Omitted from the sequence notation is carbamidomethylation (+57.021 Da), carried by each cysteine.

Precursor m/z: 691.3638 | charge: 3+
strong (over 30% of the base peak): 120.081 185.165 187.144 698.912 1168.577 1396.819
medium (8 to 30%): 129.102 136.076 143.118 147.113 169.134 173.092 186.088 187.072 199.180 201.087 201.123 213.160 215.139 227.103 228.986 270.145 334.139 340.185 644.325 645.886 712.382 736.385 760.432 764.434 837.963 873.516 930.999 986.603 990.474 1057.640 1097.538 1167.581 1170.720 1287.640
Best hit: EAIISSIAPSIYDHWEIK
Probability correct: 90%
PTMs: none; Elemental formula: C96H146N22O29; Theoretical neutral mass: 2071.0626 Da; Matched intensity: 17%; Bond coverage: 6 of 17; Residues the ladder does not order: E1-A2, I3-S6, I7-A8, P9-I11, Y12-D13, H14-I17
Ion assignments: {"y1": 147.113, "y5": 712.382, "y7": 990.474, "y10": 1287.640, "y10++": 644.325, "y12++": 736.385, "b2": 201.087, "y1-H2O": 129.102, "a2": 173.092, "imm(Y)": 136.076}

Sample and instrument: Conditions of this sample: organism: Metallosphaera javensis; material: whole cells; treatment: none (host monoculture). The digesting enzyme was trypsin. Precursors were fragmented using HCD; instrument: Orbitrap Exploris 480.